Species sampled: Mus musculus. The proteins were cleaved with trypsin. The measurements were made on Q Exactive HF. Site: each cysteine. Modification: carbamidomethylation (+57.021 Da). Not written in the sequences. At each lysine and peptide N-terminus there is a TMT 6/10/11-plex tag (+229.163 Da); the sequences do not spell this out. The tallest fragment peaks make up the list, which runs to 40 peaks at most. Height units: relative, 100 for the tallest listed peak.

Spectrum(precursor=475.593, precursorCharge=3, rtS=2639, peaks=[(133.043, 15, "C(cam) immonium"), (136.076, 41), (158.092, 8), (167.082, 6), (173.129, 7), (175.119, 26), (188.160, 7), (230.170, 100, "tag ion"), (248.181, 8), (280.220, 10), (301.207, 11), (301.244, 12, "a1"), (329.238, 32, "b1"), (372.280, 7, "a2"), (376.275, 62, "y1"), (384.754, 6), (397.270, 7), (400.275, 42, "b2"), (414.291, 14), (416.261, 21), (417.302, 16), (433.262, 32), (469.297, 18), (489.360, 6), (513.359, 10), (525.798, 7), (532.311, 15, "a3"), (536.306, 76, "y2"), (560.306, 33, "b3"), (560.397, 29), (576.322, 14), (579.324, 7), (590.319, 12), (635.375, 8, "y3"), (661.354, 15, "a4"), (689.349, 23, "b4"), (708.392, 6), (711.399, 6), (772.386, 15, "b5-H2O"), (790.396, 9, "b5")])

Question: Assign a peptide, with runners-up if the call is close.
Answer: VACETVCK - high, 99%

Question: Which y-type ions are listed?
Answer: y1, y2 and y3.